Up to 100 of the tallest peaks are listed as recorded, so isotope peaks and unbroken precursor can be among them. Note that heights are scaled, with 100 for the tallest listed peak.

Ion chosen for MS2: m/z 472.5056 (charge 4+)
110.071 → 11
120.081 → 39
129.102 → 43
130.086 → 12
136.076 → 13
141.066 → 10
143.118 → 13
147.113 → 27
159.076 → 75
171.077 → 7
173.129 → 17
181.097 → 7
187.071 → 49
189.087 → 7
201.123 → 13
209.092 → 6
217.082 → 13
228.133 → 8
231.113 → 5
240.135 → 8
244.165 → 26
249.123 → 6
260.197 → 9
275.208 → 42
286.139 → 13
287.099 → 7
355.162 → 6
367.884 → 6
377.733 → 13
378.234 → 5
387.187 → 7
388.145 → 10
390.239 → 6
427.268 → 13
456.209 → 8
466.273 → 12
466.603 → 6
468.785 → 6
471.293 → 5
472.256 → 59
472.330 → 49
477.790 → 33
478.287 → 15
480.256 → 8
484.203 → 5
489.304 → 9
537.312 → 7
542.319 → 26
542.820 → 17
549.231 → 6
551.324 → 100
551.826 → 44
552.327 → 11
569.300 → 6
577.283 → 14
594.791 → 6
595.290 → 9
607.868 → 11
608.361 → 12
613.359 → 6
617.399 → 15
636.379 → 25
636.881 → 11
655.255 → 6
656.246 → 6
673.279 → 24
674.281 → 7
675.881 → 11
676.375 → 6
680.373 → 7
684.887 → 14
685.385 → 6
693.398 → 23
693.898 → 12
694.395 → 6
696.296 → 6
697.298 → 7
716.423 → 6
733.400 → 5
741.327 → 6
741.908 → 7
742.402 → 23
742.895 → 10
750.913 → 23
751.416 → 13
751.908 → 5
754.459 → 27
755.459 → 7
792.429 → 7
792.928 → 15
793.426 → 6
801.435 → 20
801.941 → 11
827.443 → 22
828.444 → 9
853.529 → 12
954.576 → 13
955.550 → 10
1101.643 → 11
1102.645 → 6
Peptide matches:
1. DAVTDNGLFTVHKVDKK (0.99)
Mods: none
Monoisotopic mass: 1885.9898 Da
Error: +1.9 ppm
Explained intensity: 72%
Bonds covered: 15 of 16
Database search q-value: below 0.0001
Source protein: Zinc-dependent metalloprotease (Celly_1656, F0RAS4)
Species: Cellulophaga lytica
Neutral mass: 1885.993 Da
Fragment assignments: 147.113 y1; 275.208 y2; 390.239 y3; 489.304 y4; 617.399 y5; 754.459 y6; 377.733 y6^2+; 853.529 y7; 427.268 y7^2+; 954.576 y8; 477.790 y8^2+; 1101.643 y9; 551.324 y9^2+; 367.884 y9^3+; 607.868 y10^2+; 636.379 y11^2+; 693.398 y12^2+; 750.913 y13^2+; 801.435 y14^2+; 187.071 b2; 286.139 b3; 387.187 b4; 673.279 b7; 129.102 y1-18; 130.086 y1-17; 471.293 y4-18; 468.785 y8-18^2+; 542.319 y9-18^2+; 684.887 y12-17^2+; 741.908 y13-18^2+; 742.402 y13-17^2+; 792.429 y14-18^2+; 792.928 y14-17^2+; 484.203 b5-18; 656.246 b7-17; 159.076 a2; 173.129 internal-VT-28; 189.087 internal-TD-28; 201.123 internal-VT; 217.082 internal-TD; 231.113 internal-FT-18; 249.123 internal-FT; 287.099 internal-DNG; 388.145 internal-TDNG; 480.256 internal-HKVD; 110.071 immonium H; 120.081 immonium F; 378.234 y6^2+ isotope; 478.287 y8^2+ isotope; 542.820 y9-18^2+ isotope; 551.826 y9^2+ isotope; 552.327 y9^2+ 2nd isotope; 636.881 y11^2+ isotope; 674.281 b7 isotope; 685.385 y12-17^2+ isotope; 693.898 y12^2+ isotope; 694.395 y12^2+ 2nd isotope; 751.416 y13^2+ isotope; 755.459 y6 isotope; 793.426 y14-17^2+ isotope; 801.941 y14^2+ isotope; 1102.645 y9 isotope

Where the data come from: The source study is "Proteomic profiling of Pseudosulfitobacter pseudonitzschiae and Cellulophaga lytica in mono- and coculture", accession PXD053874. The study's record names Cellulophaga lytica and Pseudosulfitobacter pseudonitzschiae. Experimental condition: material: cells from agar colonies; medium: RMAR agar (1.2% agar). The digesting enzyme was trypsin. Fragmentation was carried out by HCD, with Orbitrap Exploris 480 as the instrument.